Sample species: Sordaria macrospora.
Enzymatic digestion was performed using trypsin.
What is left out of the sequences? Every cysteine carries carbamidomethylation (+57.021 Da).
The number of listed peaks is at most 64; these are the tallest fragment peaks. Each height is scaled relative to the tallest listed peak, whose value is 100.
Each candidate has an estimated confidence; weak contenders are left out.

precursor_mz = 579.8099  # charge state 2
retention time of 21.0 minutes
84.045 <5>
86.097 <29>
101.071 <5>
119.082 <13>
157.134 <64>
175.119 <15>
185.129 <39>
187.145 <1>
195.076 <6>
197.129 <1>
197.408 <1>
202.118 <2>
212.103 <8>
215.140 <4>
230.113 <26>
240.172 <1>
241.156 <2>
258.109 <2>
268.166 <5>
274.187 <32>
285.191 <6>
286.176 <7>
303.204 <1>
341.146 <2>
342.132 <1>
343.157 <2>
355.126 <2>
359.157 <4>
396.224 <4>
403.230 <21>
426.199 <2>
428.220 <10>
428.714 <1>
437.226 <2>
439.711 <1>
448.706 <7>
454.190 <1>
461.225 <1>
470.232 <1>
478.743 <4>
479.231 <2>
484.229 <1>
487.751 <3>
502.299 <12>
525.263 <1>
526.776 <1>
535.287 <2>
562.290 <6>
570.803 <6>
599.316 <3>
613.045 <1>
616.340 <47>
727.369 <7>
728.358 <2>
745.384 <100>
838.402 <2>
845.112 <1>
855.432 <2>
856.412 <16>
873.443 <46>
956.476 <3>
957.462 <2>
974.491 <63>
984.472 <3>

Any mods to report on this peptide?
No, there is none to report.

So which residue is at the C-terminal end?
Arginine, R.

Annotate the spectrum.
175.12	y1
274.19	y2
403.23	y3
502.30	y4
616.34	y5
745.38	y6
873.44	y7
437.23	y7++
974.49	y8
487.75	y8++
185.13	b2
286.18	b3
599.32	y5-NH3
727.37	y6-H2O
728.36	y6-NH3
855.43	y7-H2O
856.41	y7-NH3
428.22	y7-H2O++
428.71	y7-NH3++
956.48	y8-H2O
957.46	y8-NH3
478.74	y8-H2O++
479.23	y8-NH3++
535.29	y9-H2O++
268.17	b3-H2O
396.22	b4-H2O
525.26	b5-H2O
157.13	a2
570.80	precursor-H2O++
187.15	int. LT-CO
197.13	int. LT-H2O
202.12	int. TQ-CO
212.10	int. TQ-H2O
215.14	int. LT
230.11	int. TQ
258.11	int. QE
341.15	int. TQE-H2O
359.16	int. TQE
84.05	immonium E-H2O
86.10	immonium L/I
101.07	immonium Q

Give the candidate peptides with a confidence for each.
ALTQENVEVR - confident

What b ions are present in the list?
b2 and b3.